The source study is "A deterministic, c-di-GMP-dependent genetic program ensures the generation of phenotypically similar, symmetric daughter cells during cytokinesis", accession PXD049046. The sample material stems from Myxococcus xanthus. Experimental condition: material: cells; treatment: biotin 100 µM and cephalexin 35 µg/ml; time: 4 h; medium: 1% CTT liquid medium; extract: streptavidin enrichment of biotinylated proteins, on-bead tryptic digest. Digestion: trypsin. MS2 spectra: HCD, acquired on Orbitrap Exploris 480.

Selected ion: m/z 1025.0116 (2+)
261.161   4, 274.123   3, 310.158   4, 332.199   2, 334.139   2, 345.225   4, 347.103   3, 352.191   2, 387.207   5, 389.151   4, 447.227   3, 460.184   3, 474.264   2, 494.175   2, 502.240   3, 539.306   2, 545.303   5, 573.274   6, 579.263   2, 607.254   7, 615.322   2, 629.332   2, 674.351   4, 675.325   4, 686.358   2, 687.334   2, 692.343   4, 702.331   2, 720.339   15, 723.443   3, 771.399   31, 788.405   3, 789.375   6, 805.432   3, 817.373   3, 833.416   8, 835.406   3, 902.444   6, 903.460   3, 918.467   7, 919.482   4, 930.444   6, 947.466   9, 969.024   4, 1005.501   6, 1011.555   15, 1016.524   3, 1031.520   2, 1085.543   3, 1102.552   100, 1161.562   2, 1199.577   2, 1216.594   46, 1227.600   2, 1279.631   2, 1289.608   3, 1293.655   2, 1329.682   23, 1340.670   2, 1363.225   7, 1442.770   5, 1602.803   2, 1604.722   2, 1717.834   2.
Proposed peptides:
  LFADC[Carbamidomethyl]LLNPSFPEAEVAR | secure, 99%
Matched intensity: 75%; Backbone bonds with an ion: 14 of 17; Order not shown by the fragments: L1-F2, V16-R18
Ion assignments: 345.23: y3 +VAR, 474.26: y4 +E, 545.30: y5 +A, 674.35: y6 +E, 771.40: y7 +P, 918.47: y8 +F, 1005.50: y9 +S, 1102.55: y10 +P, 1216.59: y11 +N, 1329.68: y12 +L, 1442.77: y13 +L, 1602.80: y14 +C[Carbamidomethyl], 1717.83: y15 +D, 261.16: b2 +LF, 332.20: b3 +A, 447.23: b4 +D, 607.25: b5 +C[Carbamidomethyl], 720.34: b6 +L, 833.42: b7 +L, 947.47: b8 +N, 1199.58: y11-NH3, 702.33: b6-H2O, 930.44: b8-NH3, 579.26: a5, 692.34: a6, 805.43: a7, 274.12: internal-C[Carbamidomethyl]L, 334.14: internal-FAD, 347.10: internal-ADC[Carbamidomethyl], 387.21: internal-C[Carbamidomethyl]LL, 389.15: internal-DC[Carbamidomethyl]L, 460.18: internal-ADC[Carbamidomethyl]L, 494.18: internal-FADC[Carbamidomethyl]